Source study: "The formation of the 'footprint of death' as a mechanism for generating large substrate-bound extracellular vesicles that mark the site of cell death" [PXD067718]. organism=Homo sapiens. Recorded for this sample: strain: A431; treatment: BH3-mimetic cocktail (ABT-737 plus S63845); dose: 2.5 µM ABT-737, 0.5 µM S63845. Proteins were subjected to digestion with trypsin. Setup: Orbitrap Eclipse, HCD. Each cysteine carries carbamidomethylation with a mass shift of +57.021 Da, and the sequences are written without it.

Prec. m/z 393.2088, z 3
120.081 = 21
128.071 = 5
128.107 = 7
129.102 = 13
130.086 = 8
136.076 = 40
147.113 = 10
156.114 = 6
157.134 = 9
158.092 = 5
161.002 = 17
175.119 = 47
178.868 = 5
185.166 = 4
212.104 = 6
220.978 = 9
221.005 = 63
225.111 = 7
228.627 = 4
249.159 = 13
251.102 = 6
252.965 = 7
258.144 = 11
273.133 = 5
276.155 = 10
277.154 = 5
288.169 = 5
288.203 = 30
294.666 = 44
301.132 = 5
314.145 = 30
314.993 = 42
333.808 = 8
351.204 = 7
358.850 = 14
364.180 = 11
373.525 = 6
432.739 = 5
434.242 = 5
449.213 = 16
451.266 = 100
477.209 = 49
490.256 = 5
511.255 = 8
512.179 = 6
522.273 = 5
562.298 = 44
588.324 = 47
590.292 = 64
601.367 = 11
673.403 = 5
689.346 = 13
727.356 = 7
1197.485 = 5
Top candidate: [Acetyl]-RDYLHYIR (likely)
Measured neutral mass: 1176.605 Da
Marked peaks: y1 175.119; y2 288.203; y3 451.266; y4 588.324; y4^2 294.666; y5^2 351.204; y6^2 432.739; y7^2 490.256; b2 314.145; b3 477.209; b4 590.292; b5 727.356; b5^2 364.180; y1-NH3 158.092; y3-NH3 434.242; a3 449.213; a4 562.298; internal YL-CO 249.159; internal YL 277.154; Imm-Y 136.076